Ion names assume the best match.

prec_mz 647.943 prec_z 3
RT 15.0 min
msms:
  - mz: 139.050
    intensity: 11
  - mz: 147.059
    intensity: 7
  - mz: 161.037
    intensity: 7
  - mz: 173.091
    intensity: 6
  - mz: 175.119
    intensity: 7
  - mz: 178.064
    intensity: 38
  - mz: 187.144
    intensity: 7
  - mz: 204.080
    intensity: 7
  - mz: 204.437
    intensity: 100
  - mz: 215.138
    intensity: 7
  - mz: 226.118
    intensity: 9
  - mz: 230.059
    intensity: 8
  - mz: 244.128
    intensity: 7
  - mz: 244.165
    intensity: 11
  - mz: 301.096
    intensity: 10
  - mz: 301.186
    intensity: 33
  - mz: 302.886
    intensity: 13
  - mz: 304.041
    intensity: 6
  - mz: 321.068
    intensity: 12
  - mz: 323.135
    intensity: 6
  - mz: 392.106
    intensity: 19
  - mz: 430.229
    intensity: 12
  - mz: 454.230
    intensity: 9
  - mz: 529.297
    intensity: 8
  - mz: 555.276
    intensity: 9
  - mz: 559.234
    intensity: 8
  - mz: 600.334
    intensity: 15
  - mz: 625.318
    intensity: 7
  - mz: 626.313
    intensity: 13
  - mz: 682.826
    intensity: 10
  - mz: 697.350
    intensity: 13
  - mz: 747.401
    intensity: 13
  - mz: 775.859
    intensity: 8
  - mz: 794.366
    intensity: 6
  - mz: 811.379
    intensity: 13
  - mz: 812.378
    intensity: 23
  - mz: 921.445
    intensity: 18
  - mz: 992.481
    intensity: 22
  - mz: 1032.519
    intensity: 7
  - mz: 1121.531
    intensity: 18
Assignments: 244.165 [y2], 301.186 [y3], 321.068 [b2], 392.106 [b3], 430.229 [y4], 529.297 [y5], 600.334 [y6], 625.318 [y11²⁺], 682.826 [y12²⁺], 747.401 [y7], 775.859 [y14²⁺], 811.379 [y15²⁺], 921.445 [y8], 992.481 [y9], 1121.531 [y10]
Ranking:
1. C(cam)C(cam)AADDKEAC(pam)FAVEGPK (prob. 90%)
Matched intensity: 39%; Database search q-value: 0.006; Organism: Bos taurus; Observed mass: 1940.807 Da

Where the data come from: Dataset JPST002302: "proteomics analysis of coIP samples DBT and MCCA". The sample was taken from Mus musculus. Recorded for this sample: genotype: wild type; treatment: IgG control pull-down. Protease for the digest: trypsin. Instrument: Q Exactive; fragmentation: HCD.